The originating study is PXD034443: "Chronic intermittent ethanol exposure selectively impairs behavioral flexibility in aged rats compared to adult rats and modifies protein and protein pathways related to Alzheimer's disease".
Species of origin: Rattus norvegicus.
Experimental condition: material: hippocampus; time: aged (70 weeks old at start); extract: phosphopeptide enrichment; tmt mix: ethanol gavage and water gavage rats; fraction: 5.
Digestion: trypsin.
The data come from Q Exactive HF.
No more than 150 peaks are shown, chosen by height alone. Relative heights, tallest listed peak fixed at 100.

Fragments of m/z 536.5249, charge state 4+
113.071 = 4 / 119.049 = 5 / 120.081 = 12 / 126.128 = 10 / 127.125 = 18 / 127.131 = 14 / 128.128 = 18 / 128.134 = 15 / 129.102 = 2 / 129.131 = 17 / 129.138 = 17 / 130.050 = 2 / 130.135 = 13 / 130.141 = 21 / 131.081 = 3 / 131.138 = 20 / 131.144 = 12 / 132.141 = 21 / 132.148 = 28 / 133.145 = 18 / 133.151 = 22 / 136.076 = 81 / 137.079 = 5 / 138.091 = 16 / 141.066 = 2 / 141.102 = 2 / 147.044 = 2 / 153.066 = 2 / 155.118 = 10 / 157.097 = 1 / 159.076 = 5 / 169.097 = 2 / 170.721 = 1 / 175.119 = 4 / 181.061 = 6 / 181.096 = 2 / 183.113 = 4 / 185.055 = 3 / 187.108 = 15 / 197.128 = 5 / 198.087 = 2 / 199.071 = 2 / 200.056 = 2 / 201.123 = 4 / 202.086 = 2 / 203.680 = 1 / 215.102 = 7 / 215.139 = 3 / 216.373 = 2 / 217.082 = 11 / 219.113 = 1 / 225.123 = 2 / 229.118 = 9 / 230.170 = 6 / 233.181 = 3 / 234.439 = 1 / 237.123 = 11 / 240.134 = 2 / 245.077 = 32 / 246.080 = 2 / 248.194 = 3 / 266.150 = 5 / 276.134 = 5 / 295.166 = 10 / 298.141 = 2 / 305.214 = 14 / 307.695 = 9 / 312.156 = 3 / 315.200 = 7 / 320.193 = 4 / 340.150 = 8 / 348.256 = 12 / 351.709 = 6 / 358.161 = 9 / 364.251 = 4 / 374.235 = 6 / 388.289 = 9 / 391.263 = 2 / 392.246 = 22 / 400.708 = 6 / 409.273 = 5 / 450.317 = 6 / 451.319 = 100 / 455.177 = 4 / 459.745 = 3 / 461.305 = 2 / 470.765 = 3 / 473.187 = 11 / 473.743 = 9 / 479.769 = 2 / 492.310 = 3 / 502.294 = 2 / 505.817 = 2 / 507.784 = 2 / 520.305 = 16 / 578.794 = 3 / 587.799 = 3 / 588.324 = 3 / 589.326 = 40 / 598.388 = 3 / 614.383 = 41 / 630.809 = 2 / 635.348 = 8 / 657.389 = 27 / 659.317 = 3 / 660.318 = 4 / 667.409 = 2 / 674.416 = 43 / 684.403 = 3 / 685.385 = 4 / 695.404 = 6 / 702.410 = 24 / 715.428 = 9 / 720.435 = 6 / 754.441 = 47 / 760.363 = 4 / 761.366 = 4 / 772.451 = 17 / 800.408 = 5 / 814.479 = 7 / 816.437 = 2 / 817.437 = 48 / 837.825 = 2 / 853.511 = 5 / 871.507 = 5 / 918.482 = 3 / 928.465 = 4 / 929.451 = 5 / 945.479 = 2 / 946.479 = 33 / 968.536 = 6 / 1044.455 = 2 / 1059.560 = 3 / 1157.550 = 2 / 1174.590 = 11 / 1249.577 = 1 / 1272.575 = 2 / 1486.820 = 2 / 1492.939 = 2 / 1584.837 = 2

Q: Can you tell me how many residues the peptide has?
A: Residue count: 13.

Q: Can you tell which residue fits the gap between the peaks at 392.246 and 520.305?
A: The distance between the peaks is 128.059, which fits the residue mass of glutamine (Q), 128.059.

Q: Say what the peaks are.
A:
m/z 451.319: y1 +K(tmtpro)
m/z 614.383: y2 +Y
m/z 307.695: y2^2
m/z 715.428: y3 +T
m/z 772.451: y4 +G
m/z 392.246: b1 +(tmtpro)-S
m/z 520.305: b2 +Q
m/z 1044.455: b6
m/z 1157.550: b7 +I
m/z 1272.575: b8 +D
m/z 754.441: y4-H2O
m/z 853.511: y5-H2O
m/z 968.536: y6-H2O
m/z 502.294: b2-H2O
m/z 589.326: b3-H3PO4
m/z 702.410: b4-H3PO4
m/z 817.437: b5-H3PO4
m/z 946.479: b6-H3PO4
m/z 1059.560: b7-H3PO4
m/z 1174.590: b8-H3PO4
m/z 364.251: a1
m/z 492.310: a2
m/z 129.102: VG-CO internal
m/z 131.081: GT-CO internal
m/z 141.066: GT-H2O internal
m/z 157.097: VG internal
m/z 159.076: GT internal
m/z 187.108: DV-CO internal
m/z 201.123: ID-CO internal
m/z 215.102: DV internal
m/z 217.082: DE-CO internal
m/z 229.118: ID internal
m/z 245.077: DE internal
m/z 340.150: IDE-H2O internal
m/z 358.161: IDE internal
m/z 473.187: DEID internal
m/z 136.076: Y immonium
m/z 305.214: tag ion
m/z 126.128: reporter ion
m/z 127.125: reporter ion
m/z 127.131: reporter ion
m/z 128.128: reporter ion
m/z 128.134: reporter ion
m/z 129.131: reporter ion
m/z 129.138: reporter ion
m/z 130.135: reporter ion
m/z 130.141: reporter ion
m/z 131.138: reporter ion
m/z 131.144: reporter ion
m/z 132.141: reporter ion
m/z 132.148: reporter ion
m/z 133.145: reporter ion
m/z 133.151: reporter ion
m/z 137.079: Y immonium iso1
m/z 246.080: DE internal iso1

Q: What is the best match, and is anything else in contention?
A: (tmtpro)-SQS(ph)IDEIDVGTYK(tmtpro)
Conf.: confident

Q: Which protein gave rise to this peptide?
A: Leucine-rich repeat-containing protein 7 (Lrrc7, P70587), residues 947 to 959; the same sequence is also encoded elsewhere (other genes: 5).

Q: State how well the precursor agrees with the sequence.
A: Against the calculated m/z of 536.5258, the error is -1.8 ppm.

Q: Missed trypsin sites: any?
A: Count: 0.